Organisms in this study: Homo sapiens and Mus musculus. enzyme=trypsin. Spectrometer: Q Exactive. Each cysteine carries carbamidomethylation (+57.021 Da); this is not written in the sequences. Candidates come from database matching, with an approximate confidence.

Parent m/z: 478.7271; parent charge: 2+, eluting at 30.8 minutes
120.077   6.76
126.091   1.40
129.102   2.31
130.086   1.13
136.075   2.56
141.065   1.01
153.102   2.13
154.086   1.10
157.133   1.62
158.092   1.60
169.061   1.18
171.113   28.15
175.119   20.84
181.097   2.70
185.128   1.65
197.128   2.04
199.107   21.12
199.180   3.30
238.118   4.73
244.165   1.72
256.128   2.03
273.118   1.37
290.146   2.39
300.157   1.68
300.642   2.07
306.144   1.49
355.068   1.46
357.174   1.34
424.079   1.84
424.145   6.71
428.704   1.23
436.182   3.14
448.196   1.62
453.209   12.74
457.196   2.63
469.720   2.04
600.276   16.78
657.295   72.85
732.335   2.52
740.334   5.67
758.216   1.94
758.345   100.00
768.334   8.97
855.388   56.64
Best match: TPTGFYDR [99%]
Modified residues: none
Theoretical neutral mass: 955.4399 Da
Explained intensity: 87%
Observed mass: 955.440 Da
Stretches of unproven order: none
Fragment assignments: 136.075 imm Y | 158.092 y1-NH3+ | 171.113 a2+ | 175.119 y1+ | 181.097 b2-H2O+ | 199.107 b2+ | 238.118 internal PTG-H2O | 256.128 internal PTG | 273.118 y2-NH3+ | 290.146 y2+ | 300.157 b3+ | 300.642 y4++ | 306.144 internal TGF | 357.174 b4+ | 436.182 y3-NH3+ | 453.209 y3+ | 469.720 precursor-H2O++ | 600.276 y4+ | 657.295 y5+ | 740.334 y6-H2O+ | 758.345 y6+ | 855.388 y7+